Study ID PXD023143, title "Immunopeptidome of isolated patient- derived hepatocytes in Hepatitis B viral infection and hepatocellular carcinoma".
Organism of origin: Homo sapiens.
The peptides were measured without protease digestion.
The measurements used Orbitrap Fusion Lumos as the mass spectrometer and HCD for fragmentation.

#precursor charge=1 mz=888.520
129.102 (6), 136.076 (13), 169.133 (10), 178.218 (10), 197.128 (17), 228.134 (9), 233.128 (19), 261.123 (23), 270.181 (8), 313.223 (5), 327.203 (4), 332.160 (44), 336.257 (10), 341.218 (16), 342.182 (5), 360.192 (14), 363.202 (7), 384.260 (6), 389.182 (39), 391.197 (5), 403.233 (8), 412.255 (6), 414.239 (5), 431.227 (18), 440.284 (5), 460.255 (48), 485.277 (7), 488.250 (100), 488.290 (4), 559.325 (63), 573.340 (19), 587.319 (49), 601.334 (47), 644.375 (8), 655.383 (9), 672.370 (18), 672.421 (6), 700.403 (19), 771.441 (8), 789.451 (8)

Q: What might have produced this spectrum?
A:
* VPYAGVLAV	confident, 99%

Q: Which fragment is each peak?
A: 136.076: imm Y, 169.133: a2, 197.128: b2, 228.134: internal AGV, 270.181: internal GVL, 332.160: internal PYA, 341.218: internal AGVL, 360.192: b3, 389.182: internal PYAG, 391.197: internal YAGV, 403.233: a4, 431.227: b4, 460.255: a5, 488.250: b5, 559.325: a6, 587.319: b6, 601.334: internal PYAGVL, 700.403: b7, 771.441: b8, 789.451: y8

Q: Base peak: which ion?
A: m/z 488.250 is identified as b5, representing the first 5 residues (VPYAG), charge 1+.

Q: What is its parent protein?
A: Dolichol kinase (DOLK, Q9UPQ8), residues 439 to 447.

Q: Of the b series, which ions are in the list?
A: b2, b3, b4, b5, b6, b7 and b8.